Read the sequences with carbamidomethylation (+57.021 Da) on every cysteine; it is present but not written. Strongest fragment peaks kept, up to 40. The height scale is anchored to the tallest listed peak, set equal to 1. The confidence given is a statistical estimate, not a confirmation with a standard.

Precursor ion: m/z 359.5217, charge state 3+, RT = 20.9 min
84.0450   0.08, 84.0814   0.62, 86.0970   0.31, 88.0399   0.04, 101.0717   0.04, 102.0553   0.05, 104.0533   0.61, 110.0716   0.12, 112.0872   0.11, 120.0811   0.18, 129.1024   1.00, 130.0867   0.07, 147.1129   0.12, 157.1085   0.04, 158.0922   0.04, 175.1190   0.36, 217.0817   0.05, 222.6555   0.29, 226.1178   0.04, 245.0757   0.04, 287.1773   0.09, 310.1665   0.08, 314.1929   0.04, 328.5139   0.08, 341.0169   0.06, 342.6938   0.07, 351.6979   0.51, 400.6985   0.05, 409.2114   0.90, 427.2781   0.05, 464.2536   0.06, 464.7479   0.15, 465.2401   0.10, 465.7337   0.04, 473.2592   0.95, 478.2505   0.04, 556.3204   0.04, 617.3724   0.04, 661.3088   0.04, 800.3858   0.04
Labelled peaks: 175.1190 y1 | 222.6555 y3^2 | 287.1773 y4^2 | 351.6979 y5^2 | 409.2114 y6^2 | 473.2592 y7^2 | 157.1085 y1-H2O | 158.0922 y1-NH3 | 314.1929 y2-NH3 | 427.2781 y3-NH3 | 556.3204 y4-NH3 | 342.6938 y5-H2O^2 | 800.3858 y6-NH3 | 400.6985 y6-NH3^2 | 464.2536 y7-H2O^2 | 464.7479 y7-NH3^2 | 217.0817 int DE-CO | 245.0757 int DE | 84.0450 immonium E-H2O | 84.0814 immonium K-NH3 | 86.0970 immonium L/I | 88.0399 immonium D | 102.0553 immonium E | 104.0533 immonium M | 112.0872 immonium R-NH3
Candidate: MKDEELRR [very high]
Modified residues: none
Formula: C43H77N15O15S
Theoretical neutral mass: 1075.5444 Da
Precursor mass error: -1.1 ppm
Bond coverage: 6 of 7
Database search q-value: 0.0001
Species: Homo sapiens
Neutral mass: 1075.543 Da

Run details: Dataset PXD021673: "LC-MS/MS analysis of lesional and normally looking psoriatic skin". Source organism: Homo sapiens. Sample conditions: material: healthy skin; clinical group: healthy volunteer. The digest was prepared with trypsin. Spectra were recorded on Q Exactive using HCD fragmentation.